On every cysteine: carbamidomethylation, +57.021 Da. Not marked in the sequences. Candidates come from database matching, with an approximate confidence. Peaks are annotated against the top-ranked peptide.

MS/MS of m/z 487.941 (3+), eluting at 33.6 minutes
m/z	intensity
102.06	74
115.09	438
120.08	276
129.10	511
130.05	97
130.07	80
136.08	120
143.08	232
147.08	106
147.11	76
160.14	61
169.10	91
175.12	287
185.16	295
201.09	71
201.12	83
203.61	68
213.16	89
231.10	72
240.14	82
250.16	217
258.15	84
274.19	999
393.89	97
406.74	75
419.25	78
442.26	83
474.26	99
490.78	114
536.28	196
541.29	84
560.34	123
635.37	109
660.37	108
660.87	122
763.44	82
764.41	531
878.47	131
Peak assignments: y1 at 175.12, y2 at 274.19, y4 at 536.28, y6 at 763.44, y7 at 878.47, y11 2+ at 660.37, b2 at 143.08, a2 at 115.09, int. AE at 201.09, int. EK-H2O at 240.14, int. EK at 258.15, imm. E at 102.06, imm. F at 120.08, y11 2+ 13C at 660.87
Peptide matches:
  AAAEKLDKVFDVR (99%)
Modifications: none
Elemental formula: C65H108N18O20
Theoretical neutral mass: 1460.7987 Da
Intensity explained: 49%
Cleavages seen: 6 of 12
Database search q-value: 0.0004
Species: Aspergillus brasiliensis
Observed mass: 1460.801 Da
Order not fixed by the main ion series: A3-L6, K8-V9, F10-D11

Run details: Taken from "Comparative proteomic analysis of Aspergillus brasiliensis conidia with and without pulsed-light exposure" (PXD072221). Organism of origin: Aspergillus brasiliensis CBS 101740. Sample details: strain: CBS 101740; material: conidia; treatment: untreated control; dose: 0 J/cm2. The peptides result from digestion with trypsin. Instrument for these spectra: Q Exactive HF.